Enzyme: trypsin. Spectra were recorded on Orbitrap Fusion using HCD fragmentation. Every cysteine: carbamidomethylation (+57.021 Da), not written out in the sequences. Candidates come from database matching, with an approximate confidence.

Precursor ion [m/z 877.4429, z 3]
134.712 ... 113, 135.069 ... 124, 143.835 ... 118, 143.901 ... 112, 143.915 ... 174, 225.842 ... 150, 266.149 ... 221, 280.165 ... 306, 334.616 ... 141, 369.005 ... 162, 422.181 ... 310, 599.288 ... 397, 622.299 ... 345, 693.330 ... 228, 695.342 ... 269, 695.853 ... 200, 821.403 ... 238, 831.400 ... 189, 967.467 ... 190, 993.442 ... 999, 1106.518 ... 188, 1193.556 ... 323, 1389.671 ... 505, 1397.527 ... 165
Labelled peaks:
422.181: y3
622.299: y5
693.330: y6
695.342: y13++
821.403: y7
831.400: b7
993.442: y9
1106.518: y10
1193.556: y11
1389.671: y13
Best candidate: (ac)-DIVMTQTPLSLPVSLGDQASISCR
Probability correct: 90%
Modifications: acetylation on the N-terminus; Elemental formula: C111H188N30O39S2; Mass error: -0.9 ppm; Share of listed intensity explained: 58%; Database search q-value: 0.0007; Order taken from the database: D1-T7, P8-L11, P12-V13, G16-D17, S20-I21, S22-R24